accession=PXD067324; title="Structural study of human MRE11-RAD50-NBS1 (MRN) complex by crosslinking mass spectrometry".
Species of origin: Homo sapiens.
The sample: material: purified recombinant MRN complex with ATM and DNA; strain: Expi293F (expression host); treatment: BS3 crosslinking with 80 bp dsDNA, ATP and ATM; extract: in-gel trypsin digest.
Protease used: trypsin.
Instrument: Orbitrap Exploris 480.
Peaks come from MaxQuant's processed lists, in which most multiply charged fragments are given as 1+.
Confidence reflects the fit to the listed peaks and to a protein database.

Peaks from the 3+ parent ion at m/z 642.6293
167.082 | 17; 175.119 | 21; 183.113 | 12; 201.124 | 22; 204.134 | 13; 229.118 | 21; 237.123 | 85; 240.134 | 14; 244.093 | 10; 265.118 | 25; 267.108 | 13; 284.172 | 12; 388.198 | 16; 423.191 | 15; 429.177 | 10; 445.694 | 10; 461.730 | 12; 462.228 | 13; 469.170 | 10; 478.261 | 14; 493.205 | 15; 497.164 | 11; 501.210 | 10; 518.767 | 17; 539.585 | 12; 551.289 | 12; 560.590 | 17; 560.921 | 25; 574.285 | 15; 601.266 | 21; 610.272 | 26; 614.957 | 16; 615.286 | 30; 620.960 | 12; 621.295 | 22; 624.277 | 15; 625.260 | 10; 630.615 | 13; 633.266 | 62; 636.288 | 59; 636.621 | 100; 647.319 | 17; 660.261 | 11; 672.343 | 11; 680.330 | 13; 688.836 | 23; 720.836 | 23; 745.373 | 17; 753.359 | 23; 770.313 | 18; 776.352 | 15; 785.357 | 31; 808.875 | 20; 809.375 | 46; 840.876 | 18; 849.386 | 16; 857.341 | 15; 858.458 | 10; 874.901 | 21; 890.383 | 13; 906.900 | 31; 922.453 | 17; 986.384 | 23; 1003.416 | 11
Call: LDQEM[Oxidation]EQLNHH[Carbamidomethyl]TTTR
How sure: good, 85%
Modified residues: oxidation on M5 and carbamidomethylation on H11; Chemical formula: C77H124N26O30S; Explained intensity: 36%; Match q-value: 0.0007; Source protein: DNA repair protein RAD50 (RAD50, Q92878); Protein positions: 521-535; Precursor neutral mass: 1924.866 Da; Residues the ladder does not order: E6-Q7, N9-H10
Fragment matches:
y1 175.119
a2 201.124
b2 229.118
y7^2+ 462.228
y4 478.261
y8^2+ 518.767
y9-NH3^2+ 574.285
precursor-CH4SO^3+ 621.295
precursor-H2O^3+ 636.621
y10^2+ 647.319
y5 672.343
y11-CH4SO^2+ 688.836
y11^2+ 720.836
y12-CH4SO^2+ 753.359
y12-H2O^2+ 776.352
y12^2+ 785.357
y13-NH3^2+ 840.876
y13^2+ 849.386
y14-CH4SO^2+ 874.901
y14^2+ 906.900